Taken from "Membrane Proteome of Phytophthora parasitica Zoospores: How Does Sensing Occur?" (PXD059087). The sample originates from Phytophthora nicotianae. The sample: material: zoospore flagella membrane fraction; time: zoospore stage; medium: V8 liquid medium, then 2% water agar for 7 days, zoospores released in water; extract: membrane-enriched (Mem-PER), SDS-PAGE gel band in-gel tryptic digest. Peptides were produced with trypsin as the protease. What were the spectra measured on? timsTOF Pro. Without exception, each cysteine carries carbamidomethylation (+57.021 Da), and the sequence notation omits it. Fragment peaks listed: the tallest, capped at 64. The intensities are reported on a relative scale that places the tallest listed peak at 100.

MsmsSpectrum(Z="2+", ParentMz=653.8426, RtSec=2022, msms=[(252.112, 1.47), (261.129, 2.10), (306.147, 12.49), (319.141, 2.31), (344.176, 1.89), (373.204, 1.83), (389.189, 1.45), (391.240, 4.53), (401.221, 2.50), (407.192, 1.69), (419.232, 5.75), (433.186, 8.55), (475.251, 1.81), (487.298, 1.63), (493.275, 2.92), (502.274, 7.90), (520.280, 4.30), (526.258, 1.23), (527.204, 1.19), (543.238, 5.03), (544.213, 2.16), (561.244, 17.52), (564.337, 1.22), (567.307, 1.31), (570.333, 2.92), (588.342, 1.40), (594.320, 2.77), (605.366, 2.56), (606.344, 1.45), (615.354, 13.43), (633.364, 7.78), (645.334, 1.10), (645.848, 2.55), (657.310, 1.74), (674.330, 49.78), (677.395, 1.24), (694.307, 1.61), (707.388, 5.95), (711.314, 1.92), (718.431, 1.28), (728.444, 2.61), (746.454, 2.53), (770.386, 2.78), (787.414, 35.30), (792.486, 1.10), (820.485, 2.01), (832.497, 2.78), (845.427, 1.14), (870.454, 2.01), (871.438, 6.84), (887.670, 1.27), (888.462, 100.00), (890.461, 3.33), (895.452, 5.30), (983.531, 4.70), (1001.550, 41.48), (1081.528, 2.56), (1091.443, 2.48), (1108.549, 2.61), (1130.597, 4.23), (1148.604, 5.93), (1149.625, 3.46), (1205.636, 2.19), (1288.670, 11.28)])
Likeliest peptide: TGFITILQNHY
Estimated confidence: confident, 99%
Modifications: none
Chemical formula: C61H91N15O17
Calculated monoisotopic mass: 1305.6717 Da
Share of listed intensity explained: 79%
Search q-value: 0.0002
Observed mass: 1305.671 Da
Peptide ends: one end was not made by the enzyme
Residues whose order the peaks leave open: G2-F3, H10-Y11
Ion assignments: y2 +HY 319.141; y3 +N 433.186; y4 +Q 561.244; y5 +L 674.330; y6 +I 787.414; y7 +T 888.462; y8 +I 1001.550; y10 +GF 1205.636; b3 +TGF 306.147; b4 +I 419.232; b5 +T 520.280; b6 +I 633.364; b7 +L 746.454; y4-18 543.238; y4-17 544.213; y6-17 770.386; y7-18 870.454; y7-17 871.438; y8-18 983.531; y9-18 1130.597; y10-18(2+) 594.320; b4-18 401.221; b5-18 502.274; b6-18 615.354; b7-18 728.444; a6 605.366; precursor-17(2+) 645.334; int. NH 252.112